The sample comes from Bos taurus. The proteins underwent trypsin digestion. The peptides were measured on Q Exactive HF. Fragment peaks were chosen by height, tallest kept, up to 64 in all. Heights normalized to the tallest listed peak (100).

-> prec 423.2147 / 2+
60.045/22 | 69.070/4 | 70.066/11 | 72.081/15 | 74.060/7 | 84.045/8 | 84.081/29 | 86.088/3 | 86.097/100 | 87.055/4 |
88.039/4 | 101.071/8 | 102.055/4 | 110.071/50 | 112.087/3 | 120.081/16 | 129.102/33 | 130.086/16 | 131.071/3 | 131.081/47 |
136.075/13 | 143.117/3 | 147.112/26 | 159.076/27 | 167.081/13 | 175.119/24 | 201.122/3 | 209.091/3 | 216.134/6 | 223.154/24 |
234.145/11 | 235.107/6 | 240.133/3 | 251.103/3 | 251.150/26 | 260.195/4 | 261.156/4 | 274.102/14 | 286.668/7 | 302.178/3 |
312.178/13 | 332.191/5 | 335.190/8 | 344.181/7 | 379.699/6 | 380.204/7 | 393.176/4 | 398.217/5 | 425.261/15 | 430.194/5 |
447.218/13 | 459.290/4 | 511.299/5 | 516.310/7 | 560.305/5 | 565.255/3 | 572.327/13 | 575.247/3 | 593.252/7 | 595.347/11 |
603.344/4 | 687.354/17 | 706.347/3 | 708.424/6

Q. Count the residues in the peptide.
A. It has 7 residues.

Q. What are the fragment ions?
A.
- y1, 175.119
- y2, 312.178
- y3, 425.261
- y4, 572.327
- y4²⁺, 286.668
- y5, 687.354
- y5²⁺, 344.181
- y6²⁺, 379.699
- b2, 159.076
- b3, 274.102
- a1, 60.045
- a2, 131.081
- internal LH-CO, 223.154
- internal LH, 251.150
- internal FLH, 398.217
- imm(L/I), 86.097
- imm(D), 88.039
- imm(H), 110.071
- imm(R-NH3), 112.087
- imm(F), 120.081

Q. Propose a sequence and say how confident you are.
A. SADFLHR
ID confidence: confident, 99%

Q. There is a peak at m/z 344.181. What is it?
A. The m/z 344.181 peak is y5²⁺, meaning the last 5 residues (DFLHR), charge 2+.

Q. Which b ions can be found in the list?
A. b2 and b3.

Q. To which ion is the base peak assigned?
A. Peak at m/z 86.097, assigned imm(L/I): the immonium ion of leucine or isoleucine.

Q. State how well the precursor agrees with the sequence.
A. The error is -5.1 ppm, given a calculated m/z of 423.2169.